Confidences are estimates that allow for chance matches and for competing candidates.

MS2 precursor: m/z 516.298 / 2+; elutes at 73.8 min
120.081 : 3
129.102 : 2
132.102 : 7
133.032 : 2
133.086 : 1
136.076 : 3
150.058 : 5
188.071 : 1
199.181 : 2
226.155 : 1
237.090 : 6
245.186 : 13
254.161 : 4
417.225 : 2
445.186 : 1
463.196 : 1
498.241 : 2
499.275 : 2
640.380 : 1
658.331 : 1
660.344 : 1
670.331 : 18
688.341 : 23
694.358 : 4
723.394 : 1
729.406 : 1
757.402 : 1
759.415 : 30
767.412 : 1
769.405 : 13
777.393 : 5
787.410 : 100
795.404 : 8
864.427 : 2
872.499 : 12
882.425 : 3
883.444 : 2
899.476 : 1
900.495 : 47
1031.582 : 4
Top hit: RPYPSSVLI (confidence 99%)
Mods: none
Elemental formula: C48H78N12O13
Explained intensity: 82%
Bonds covered: 5 of 8
From protein: Mucin-2 (MUC2, Q02817)
Protein positions: 4436-4444
Protein's organism: Homo sapiens
Order taken from the database: R1-P2, P4-S6
Peak identities:
  132.102 y1
  136.076 imm(Y)
  245.186 y2
  254.161 b2
  417.225 b3
  660.344 a6
  670.331 b6-H2O
  688.341 b6
  759.415 a7
  769.405 b7-H2O
  787.410 b7
  872.499 a8
  900.495 b8
  1031.582 parent

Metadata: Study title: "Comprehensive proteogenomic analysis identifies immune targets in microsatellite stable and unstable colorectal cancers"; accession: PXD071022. Species: Homo sapiens. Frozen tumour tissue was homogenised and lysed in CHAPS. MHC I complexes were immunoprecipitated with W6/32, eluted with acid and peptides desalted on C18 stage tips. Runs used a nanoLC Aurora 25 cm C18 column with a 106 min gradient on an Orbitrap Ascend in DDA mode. The experiment did not involve protease digestion of the sample. These spectra were measured on Orbitrap Ascend.